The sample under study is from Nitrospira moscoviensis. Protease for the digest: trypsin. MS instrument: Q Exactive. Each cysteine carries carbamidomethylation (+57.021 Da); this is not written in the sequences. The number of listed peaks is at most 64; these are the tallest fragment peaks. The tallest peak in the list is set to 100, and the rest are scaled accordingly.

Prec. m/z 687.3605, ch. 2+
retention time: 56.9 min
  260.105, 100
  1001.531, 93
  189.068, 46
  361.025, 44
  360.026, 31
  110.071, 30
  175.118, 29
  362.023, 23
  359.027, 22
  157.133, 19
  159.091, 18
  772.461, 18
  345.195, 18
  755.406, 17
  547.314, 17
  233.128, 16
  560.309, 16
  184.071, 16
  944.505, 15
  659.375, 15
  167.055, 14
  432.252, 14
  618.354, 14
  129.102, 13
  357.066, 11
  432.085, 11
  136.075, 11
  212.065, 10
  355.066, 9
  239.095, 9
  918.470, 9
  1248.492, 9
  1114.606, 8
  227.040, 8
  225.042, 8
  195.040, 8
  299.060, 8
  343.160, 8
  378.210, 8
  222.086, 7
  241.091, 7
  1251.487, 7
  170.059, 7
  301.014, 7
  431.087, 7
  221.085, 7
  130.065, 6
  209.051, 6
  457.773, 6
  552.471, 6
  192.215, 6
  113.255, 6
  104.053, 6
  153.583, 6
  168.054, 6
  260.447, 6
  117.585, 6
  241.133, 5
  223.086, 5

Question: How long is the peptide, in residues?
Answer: A total of 14 residues.

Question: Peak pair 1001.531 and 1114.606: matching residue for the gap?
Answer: Difference 113.075, in line with leucine or isoleucine (L/I) (residue mass 113.084).

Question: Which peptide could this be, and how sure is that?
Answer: MGAIGGDIVQGVTR
How sure: 99%

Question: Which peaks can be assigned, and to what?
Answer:
m/z 104.053: imm(M)
m/z 175.118: y1
m/z 189.068: b2
m/z 260.105: b3
m/z 343.160: int. IGGD
m/z 432.252: y4
m/z 560.309: y5
m/z 659.375: y6
m/z 772.461: y7
m/z 944.505: y9
m/z 1001.531: y10
m/z 1114.606: y11